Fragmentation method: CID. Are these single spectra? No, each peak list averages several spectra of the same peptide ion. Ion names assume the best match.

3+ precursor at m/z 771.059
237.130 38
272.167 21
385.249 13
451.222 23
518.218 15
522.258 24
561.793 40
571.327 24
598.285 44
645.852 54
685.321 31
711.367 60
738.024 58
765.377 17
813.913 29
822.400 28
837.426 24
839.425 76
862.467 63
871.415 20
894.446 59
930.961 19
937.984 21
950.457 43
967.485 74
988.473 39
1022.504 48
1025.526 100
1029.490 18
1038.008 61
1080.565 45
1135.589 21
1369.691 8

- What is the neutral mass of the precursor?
  2310.155 Da, which is the difference m/z − 1.00728 multiplied by 3.

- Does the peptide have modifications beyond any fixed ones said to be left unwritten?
  No, none to report.

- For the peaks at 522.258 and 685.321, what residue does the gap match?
  For a gap of 163.063, the match is tyrosine (Y), with residue mass 163.063.

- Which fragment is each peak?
  237.13 b2, 272.17 y2, 385.25 y3, 451.22 b4, 522.26 b5, 571.33 y4, 685.32 b6, 738.02 y19+++, 765.38 prec-NH3+++, 813.91 y14++, 837.43 y6, 871.42 b8, 894.45 y7, 930.96 y16++, 988.47 y17++, 1022.50 y8, 1029.49 b10, 1038.01 y18++, 1135.59 y9, 1369.69 y11

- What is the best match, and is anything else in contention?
  #1 VHVDAYSVASFIQGHEWIPR (confidence 0.99)